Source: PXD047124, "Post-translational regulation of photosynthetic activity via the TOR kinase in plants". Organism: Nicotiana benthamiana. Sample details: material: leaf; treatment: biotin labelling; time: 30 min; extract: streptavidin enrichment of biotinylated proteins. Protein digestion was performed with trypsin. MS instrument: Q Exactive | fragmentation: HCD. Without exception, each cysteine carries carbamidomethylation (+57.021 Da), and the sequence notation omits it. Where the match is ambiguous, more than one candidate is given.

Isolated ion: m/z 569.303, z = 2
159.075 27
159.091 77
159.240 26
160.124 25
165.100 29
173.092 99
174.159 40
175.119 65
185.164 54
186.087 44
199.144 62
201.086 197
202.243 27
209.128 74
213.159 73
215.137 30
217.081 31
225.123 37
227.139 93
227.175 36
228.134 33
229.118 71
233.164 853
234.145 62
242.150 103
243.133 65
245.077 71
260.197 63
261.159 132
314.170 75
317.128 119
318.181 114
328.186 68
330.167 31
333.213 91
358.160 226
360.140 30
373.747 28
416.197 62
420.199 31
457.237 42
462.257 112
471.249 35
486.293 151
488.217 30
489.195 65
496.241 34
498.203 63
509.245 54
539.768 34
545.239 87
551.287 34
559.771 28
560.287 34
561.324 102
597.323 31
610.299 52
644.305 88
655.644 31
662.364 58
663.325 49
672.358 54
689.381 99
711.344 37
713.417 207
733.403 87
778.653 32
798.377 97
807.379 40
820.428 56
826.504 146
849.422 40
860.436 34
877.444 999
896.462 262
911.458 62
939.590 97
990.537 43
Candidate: FIGMQVEVSK (prob. 0.99)
Modified residues: none | Chemical formula: C51H84N12O15S | Theoretical neutral mass: 1136.5900 Da | Matched intensity: 42% | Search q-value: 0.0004
Identified fragments: [(234.145, "y2"), (333.213, "y3"), (462.257, "y4"), (561.324, "y5"), (689.381, "y6"), (820.428, "y7"), (877.444, "y8"), (990.537, "y9"), (261.159, "b2"), (318.181, "b3"), (672.358, "y6-NH3"), (233.164, "a2"), (317.128, "int GMQ"), (328.186, "int VEV"), (416.197, "int GMQV"), (488.217, "int MQVE")]